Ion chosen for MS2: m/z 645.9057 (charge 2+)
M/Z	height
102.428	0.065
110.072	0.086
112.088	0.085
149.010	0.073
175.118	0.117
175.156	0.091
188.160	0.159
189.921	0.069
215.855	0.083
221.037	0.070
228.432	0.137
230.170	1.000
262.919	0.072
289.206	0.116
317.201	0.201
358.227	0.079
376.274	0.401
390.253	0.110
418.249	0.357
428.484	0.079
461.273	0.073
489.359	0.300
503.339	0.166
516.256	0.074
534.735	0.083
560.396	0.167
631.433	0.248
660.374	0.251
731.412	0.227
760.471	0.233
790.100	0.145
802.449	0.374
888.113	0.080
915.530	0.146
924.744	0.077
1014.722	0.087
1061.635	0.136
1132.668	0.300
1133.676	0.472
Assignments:
* 376.274 = y1 +K[TMT6plex]
* 489.359 = y2 +L
* 560.396 = y3 +A
* 631.433 = y4 +A
* 760.471 = y5 +E
* 317.201 = b1 +[TMT6plex]-S
* 418.249 = b2 +T
* 660.374 = b4 +IE
* 731.412 = b5 +A
* 802.449 = b6 +A
* 915.530 = b7 +L
* 289.206 = a1
* 390.253 = a2
* 503.339 = a3
* 230.170 = intact tag
Top candidate: [TMT6plex]-STIEAALK[TMT6plex] (prob. 0.99)
Mods: a TMT 6/10/11-plex tag on the N-terminus and a TMT 6/10/11-plex tag on K8; Formula: C52[13C]8H105N11[15N]2O17; Calculated monoisotopic mass: 1289.7960 Da; Precursor error: +0.6 ppm; Intensity explained: 61%; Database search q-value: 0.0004

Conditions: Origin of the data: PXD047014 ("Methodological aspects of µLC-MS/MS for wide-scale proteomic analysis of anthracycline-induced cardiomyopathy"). The sample was taken from Oryctolagus cuniculus. Sample conditions: strain: New Zealand White; material: left ventricular myocardium; tmt channels: daunorubicin-treated and saline control, 3 animals each. Protease for the digest: trypsin. Which instrument and fragmentation? Q Exactive and HCD.